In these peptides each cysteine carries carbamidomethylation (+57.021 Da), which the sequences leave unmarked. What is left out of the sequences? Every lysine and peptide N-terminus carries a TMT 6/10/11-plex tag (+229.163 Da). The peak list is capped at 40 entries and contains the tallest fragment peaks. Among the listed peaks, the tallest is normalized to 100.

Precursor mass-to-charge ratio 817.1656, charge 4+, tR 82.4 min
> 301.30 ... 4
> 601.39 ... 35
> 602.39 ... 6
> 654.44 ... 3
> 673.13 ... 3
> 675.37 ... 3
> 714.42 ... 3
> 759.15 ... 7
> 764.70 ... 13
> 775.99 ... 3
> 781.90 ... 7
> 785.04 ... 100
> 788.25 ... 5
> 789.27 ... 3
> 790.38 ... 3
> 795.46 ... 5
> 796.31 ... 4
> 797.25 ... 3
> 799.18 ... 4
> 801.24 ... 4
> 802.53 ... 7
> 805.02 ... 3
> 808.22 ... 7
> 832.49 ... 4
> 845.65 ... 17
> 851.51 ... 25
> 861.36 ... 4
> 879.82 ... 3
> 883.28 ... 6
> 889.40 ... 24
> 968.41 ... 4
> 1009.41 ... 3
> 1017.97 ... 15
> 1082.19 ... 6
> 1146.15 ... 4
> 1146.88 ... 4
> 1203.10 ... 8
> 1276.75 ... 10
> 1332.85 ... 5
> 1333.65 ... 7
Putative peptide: GGPPGQFHDNANGGQNGTVQEIM[+15.9949]IPAGK
Confidence in the match: 90%
Close rivals: none found
PTMs: oxidation on M23 | Theoretical neutral mass: 3264.6352 Da | Mass error: -0.6 ppm | Bonds covered: 10 of 27 | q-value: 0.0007 | Protein match: Far upstream element-binding protein 2 (KHSRP, Q92945) | Protein positions: 217-244 | Species: Homo sapiens | Precursor neutral mass: 3264.633 Da
Annotation: 601.39 y4, 301.30 y4²⁺, 714.42 y5, 861.36 y6, 654.44 b11²⁺, 832.49 b15²⁺, 889.40 b16²⁺, 968.41 b18²⁺, 1017.97 b19²⁺, 1082.19 b20²⁺, 1146.88 b21²⁺, 1203.10 b22²⁺, 1276.75 b23²⁺, 602.39 y4 isotope

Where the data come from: The sample material stems from Homo sapiens. Sample conditions: run type: fraction series; material: hiPSC-derived pancreatic endocrine cells and adult pancreatic islets (mixed in TMT pool); extract: basic pH reversed-phase peptide fraction. The digestion used trypsin. The instrument was Orbitrap Fusion, and the fragmentation method was CID. Fragment masses are of low resolution, good to about 0.5 m/z.